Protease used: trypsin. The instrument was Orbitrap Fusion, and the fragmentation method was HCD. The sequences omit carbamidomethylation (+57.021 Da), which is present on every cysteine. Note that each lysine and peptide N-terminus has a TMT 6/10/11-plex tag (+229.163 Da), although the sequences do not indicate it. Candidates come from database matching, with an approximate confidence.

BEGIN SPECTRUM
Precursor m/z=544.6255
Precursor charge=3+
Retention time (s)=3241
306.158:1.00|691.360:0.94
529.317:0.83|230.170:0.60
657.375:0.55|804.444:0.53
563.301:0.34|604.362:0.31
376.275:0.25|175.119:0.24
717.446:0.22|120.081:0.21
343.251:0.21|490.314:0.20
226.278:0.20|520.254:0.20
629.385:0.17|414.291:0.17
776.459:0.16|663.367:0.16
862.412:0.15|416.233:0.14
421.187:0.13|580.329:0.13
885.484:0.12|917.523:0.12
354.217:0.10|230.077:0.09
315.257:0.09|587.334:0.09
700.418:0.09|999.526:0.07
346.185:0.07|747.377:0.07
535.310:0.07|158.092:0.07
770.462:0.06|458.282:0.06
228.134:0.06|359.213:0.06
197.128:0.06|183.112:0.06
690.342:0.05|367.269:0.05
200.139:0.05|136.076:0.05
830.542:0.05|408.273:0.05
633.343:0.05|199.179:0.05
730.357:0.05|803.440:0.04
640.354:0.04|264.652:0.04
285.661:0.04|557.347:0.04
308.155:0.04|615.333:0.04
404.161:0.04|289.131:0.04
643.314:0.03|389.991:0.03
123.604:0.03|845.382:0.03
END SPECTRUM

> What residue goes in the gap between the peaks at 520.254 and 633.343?
The two peaks differ by 113.089; this matches leucine or isoleucine (L/I), residue mass 113.084.

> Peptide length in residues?
Its length is 12 residues.

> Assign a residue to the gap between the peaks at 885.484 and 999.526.
The residue mass of asparagine (N) is 114.043, which matches the gap of 114.042.

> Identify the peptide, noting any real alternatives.
IADQLDNIVDMR
Chance of being right: 99%

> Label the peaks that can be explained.
158.092 (y1-NH3), 175.119 (y1), 200.139 (internal NI-CO), 228.134 (internal NI), 230.077 (internal DN), 230.170 (tag ion), 289.131 (y2-NH3), 306.158 (y2), 315.257 (a1), 343.251 (b1), 404.161 (y3-NH3), 414.291 (b2), 421.187 (y3), 520.254 (y4), 529.317 (b3), 615.333 (y5-H2O), 629.385 (a4), 633.343 (y5), 640.354 (b4-NH3), 657.375 (b4), 730.357 (y6-NH3), 747.377 (y6), 770.462 (b5), 845.382 (y7-NH3), 862.412 (y7), 885.484 (b6), 999.526 (b7)

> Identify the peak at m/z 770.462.
m/z 770.462 is due to b5, that is, the first 5 residues (IADQL), charge 1+.

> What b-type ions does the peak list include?
b1, b2, b3, b4, b5, b6 and b7.